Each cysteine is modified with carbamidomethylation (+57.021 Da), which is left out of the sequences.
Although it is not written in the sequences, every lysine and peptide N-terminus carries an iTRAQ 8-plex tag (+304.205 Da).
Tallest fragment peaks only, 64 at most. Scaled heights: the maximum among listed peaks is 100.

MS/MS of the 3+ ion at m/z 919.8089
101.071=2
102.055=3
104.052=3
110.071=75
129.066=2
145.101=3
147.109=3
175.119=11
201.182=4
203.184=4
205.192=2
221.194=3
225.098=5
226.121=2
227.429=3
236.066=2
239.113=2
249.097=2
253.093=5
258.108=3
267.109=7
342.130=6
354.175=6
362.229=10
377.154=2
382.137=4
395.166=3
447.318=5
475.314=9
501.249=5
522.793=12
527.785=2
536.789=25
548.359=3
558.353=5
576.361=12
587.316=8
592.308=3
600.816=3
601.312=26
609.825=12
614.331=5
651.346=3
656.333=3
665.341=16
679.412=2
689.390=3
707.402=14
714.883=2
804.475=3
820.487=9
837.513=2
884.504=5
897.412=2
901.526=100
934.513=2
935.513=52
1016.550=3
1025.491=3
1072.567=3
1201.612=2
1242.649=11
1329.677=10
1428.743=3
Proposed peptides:
  GLTMLDHEQVSPEDPGAQFLIR 99%
Modifications: only the fixed ones
Chemical formula: C114[13C]7H193N32[15N]O38S
Mass error: -2.2 ppm
Cleavages seen: 16 of 21
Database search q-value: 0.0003
Residues whose order the peaks leave open: P12-E13, G16-Q18, F19-I21
Annotated peaks: y_8+ (901.526); imm H (110.071); b_6+ (935.513); b_8++ (601.312); b_7++ (536.789); b_9++ (665.341); b_4+ (707.402); b_3+ (576.361); y_1+ (175.119); y_11+ (1242.649); b_1+ (362.229); b_9+ (1329.677); b_5+ (820.487); b_2+ (475.314); int(HE) (267.109); int(PED) (342.130); int(PGAQ) (354.175); b_3-H2O+ (558.353); int(DH) (253.093); int(DH-CO) (225.098); a_2+ (447.318); y_8-NH3+ (884.504); int(PGAQFL) (614.331); int(DHE) (382.137); y_9+ (1016.550); b_8-H2O++ (592.308); b_7+ (1072.567); b_10+ (1428.743); int(HEQ) (395.166); imm M (104.052); b_9-H2O++ (656.333); y_7+ (804.475); y_4+ (548.359); int(EQ) (258.108); imm E (102.055); b_4-H2O+ (689.390); int(HEQ-H2O) (377.154); b_8+ (1201.612); int(HE-CO) (239.113); b_10++ (714.883); int(HE-H2O) (249.097); a_4+ (679.412); imm Q (101.071); b_7-H2O++ (527.785); int(GA) (129.066)

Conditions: Biological source: Capra hircus. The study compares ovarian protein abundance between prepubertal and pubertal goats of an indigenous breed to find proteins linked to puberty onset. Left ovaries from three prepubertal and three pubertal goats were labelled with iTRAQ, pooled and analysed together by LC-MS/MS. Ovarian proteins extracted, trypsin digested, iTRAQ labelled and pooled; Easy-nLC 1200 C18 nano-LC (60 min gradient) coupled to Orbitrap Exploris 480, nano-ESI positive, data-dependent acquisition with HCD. Sample conditions: strain: Anhui white goat; material: ovary; itraq mix: prepubertal and pubertal ovaries. The protease here was trypsin.